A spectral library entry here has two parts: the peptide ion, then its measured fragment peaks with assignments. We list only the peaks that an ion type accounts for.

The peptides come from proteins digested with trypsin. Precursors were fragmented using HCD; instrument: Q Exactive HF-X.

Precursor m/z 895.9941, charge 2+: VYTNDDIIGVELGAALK
129.104	12	y1-H2O
136.077	32	imm. Y
147.115	15	y1
171.115	10	int(IG)
216.101	9	int(TN)
235.147	52	a2
260.200	7	y2
263.142	35	b2
286.143	7	int(GVE)
331.129	11	int(TND)
331.239	12	y3
345.109	7	int(NDD)
364.192	11	b3
446.158	21	int(TNDD)
459.299	19	y5
572.385	18	y6
690.277	7	b6-H2O
691.266	10	b6-NH3
701.430	28	y7
708.288	8	b6
800.501	13	y8
857.520	100	y9
970.608	75	y10
1083.696	15	y11
1198.719	16	y12
1313.749	13	y13
1427.791	12	y14
1528.844	16	y15
Certainty: almost certain

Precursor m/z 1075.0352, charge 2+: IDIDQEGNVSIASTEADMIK
130.088	4	y1-NH3
147.115	10	y1
201.126	7	a2
229.121	28	b2
244.096	13	int(DQ)
258.112	6	int(QE)
260.200	7	y2
342.207	7	b3
344.150	7	int(DID)
357.181	9	int(IDQ)
373.140	10	int(DQE)
391.243	11	y3
457.236	15	b4
472.210	15	int(DIDQ)
486.227	7	int(IDQE)
506.272	12	y4
568.268	3	b5-NH3
577.310	17	y5
585.298	10	b5
696.331	4	b6-H2O
697.318	4	b6-NH3
714.341	14	b6
771.358	4	b7
807.403	14	y7
837.912	4	y16-H2O++
868.381	8	b8-NH3
885.407	12	b8
894.435	37	y8
965.473	66	y9
967.456	10	b9-NH3
984.476	26	b9
1053.497	6	b10-H2O
1066.521	4	precursor-NH3++
1071.511	4	b10
1078.558	24	y10
1165.592	100	y11
1264.661	23	y12
1378.704	11	y13
1418.695	3	y14-NH3
1435.729	43	y14
1564.774	17	y15
1807.858	4	y17
Certainty: almost certain